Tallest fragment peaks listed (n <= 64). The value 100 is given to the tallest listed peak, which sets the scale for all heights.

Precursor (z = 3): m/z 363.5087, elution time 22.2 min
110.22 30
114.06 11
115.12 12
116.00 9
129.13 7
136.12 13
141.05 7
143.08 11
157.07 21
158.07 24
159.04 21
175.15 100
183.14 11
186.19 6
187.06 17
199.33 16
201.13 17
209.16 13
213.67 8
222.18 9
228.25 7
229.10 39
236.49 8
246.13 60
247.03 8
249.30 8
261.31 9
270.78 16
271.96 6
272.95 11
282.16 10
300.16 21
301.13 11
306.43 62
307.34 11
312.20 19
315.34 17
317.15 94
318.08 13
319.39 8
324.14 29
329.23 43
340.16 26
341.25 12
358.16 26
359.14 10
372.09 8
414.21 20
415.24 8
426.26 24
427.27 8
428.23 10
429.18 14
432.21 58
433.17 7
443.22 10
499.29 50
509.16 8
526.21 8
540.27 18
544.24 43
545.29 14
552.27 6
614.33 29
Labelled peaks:
y1	175.15
y2	246.13
y3	317.15
y4	432.21
b3	358.16
b4	429.18
b5	544.24
b6^2+	329.23
y1-H2O	157.07
y1-NH3	158.07
y2-NH3	229.10
y3-NH3	300.16
y4-H2O	414.21
b3-H2O	340.16
b5-H2O	526.21
Imm-H	110.22
Imm-Y	136.12
y4 13C	433.17
Leading candidate: GYHADLDAAR
Probability correct: 0.99
Other possibilities: none found
Formula: C46H69N15O16; Monoisotopic mass: 1087.5047 Da; Error: -0.4 ppm; Matched intensity: 50%; Backbone bonds with an ion: 7 of 9; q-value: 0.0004; Protein: ArsR family transcriptional regulator (HKX05_03155, A0A147J149); Position in protein: 51-60; Observed mass: 1087.504 Da; Stretches of unproven order: G1-H3

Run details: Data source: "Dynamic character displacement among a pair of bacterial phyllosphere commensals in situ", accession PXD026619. The study's record names Rhizobium sp. Leaf68 and Sphingomonas sp. Leaf257. Cleaved with trypsin. Instrument: Orbitrap Fusion, HCD. Fragments were measured at unit resolution, so match them within 0.5 m/z.